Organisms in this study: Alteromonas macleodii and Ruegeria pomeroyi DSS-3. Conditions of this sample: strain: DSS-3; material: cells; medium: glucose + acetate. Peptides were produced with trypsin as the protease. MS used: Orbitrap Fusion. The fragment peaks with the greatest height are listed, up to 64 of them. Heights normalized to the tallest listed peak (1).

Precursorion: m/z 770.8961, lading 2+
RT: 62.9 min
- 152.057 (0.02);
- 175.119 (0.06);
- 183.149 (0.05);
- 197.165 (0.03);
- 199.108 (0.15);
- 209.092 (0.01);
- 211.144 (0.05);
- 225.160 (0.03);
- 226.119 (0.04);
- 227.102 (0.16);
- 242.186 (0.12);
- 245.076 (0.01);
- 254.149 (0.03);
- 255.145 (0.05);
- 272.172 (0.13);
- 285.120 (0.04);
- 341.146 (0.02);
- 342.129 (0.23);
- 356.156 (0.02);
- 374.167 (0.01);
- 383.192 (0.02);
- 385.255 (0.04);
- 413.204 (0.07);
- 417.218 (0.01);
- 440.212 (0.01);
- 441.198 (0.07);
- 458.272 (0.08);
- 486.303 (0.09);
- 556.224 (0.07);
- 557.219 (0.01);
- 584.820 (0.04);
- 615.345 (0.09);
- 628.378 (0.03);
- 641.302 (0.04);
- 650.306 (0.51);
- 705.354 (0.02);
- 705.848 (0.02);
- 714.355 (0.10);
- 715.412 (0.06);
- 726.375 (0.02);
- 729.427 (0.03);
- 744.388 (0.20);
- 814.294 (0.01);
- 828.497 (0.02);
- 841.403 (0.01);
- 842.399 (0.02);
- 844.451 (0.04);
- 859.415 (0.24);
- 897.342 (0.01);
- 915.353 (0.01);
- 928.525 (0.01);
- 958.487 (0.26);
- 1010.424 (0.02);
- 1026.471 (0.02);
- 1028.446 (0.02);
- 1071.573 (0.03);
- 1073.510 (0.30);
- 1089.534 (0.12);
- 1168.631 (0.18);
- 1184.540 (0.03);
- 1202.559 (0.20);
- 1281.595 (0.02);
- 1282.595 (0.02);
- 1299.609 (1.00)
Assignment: LKPEDVDEETLPR (confidence 0.99)
PTMs: none | Chemical formula: C66H109N17O25 | Theoretical neutral mass: 1539.7781 Da | Error: -0.3 ppm | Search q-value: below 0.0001 | Species: Ruegeria pomeroyi | Measured neutral mass: 1539.778 Da | Order not shown by the fragments: none
Peak labels: y1 at 175.119 | internal LP-CO at 183.149 | internal PE-CO at 199.108 | internal PE-H2O at 209.092 | internal LP at 211.144 | b2-NH3 at 225.160 | internal PE at 227.102 | b2 at 242.186 | internal ED at 245.076 | y2-NH3 at 255.145 | y2 at 272.172 | internal PED at 342.129 | y3 at 385.255 | internal PEDV at 441.198 | y4 at 486.303 | internal PEDVD at 556.224 | y5 at 615.345 | y11-H2O^2 at 641.302 | y11^2 at 650.306 | y12-H2O^2 at 705.354 | y12^2 at 714.355 | y6-H2O at 726.375 | y6 at 744.388 | y7-H2O at 841.403 | y7 at 859.415 | y8 at 958.487 | y9 at 1073.510 | y10-H2O at 1184.540 | y10 at 1202.559 | y11-H2O at 1281.595 | y11-H2O+i at 1282.595 | y11 at 1299.609